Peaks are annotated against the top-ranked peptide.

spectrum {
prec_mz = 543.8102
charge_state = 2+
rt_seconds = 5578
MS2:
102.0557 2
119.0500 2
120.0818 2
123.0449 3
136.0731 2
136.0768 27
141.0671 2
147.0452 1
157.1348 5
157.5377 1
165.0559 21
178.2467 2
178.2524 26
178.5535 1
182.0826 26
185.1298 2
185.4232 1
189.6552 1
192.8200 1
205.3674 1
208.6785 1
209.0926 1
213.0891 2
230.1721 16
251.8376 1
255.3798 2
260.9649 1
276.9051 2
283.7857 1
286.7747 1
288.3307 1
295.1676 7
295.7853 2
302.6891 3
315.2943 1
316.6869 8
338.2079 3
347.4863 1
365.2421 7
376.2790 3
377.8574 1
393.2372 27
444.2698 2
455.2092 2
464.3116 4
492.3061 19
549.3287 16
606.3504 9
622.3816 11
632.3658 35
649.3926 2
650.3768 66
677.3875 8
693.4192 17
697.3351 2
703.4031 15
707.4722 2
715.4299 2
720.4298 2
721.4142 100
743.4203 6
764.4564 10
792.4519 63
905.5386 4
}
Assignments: imm. Y at 136.0768, internal-AL-CO at 157.1348, y1+ at 182.0826, internal-AL at 185.1298, intact tag at 230.1721, y2+ at 295.1676, a1+ at 365.2421, b1+ at 393.2372, a2+ at 464.3116, b2+ at 492.3061, b3+ at 549.3287, a4+ at 622.3816, b4-H2O+ at 632.3658, b4+ at 650.3768, a5+ at 693.4192, b5-H2O+ at 703.4031, b5+ at 721.4142, a6+ at 764.4564, b6+ at 792.4519, b7+ at 905.5386
Proposed peptides:
1) (tmt)-YVGTAALY (99%)
Chemical formula: C49[13C]4H80N9[15N]O14
Cleavages seen: 7 of 7
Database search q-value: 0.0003
Termini: one end was not made by the enzyme
Order taken from the database: none

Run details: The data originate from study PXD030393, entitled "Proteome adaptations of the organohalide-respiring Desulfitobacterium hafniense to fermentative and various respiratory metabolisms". Biological source: Desulfitobacterium hafniense DCB-2. Sample conditions: strain: DCB-2; material: cells; extract: OFF-Gel peptide fraction; fraction: 03. The digest was prepared with trypsin. Instrument: Orbitrap Fusion Lumos (fragmentation by HCD).